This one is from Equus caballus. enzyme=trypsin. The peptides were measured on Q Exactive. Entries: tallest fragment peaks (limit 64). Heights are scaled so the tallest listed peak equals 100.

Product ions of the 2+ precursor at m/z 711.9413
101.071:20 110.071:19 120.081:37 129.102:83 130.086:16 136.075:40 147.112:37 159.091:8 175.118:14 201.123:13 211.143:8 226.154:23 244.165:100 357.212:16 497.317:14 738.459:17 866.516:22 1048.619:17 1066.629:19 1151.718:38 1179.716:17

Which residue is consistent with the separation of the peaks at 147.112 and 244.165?
The match is proline (P): gap 97.053, residue mass 97.053.

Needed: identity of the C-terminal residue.
Lysine [K].

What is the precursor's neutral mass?
Subtract 1.00728 from the m/z and multiply the result by 2: 1421.868 Da.

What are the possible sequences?
NRLLLQQISLPK
Confidence: high
Other candidates: -

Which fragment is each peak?
101.071 is imm(Q) | 129.102 is y1-H2O | 130.086 is y1-NH3 | 147.112 is y1 | 201.123 is int IS | 211.143 is int LP | 226.154 is y2-H2O | 244.165 is y2 | 497.317 is b4 | 738.459 is b6 | 866.516 is b7 | 1048.619 is b9-H2O | 1066.629 is b9 | 1151.718 is a10 | 1179.716 is b10

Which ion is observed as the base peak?
That peak, m/z 244.165, is y2: the last 2 residues (PK), charge 1+.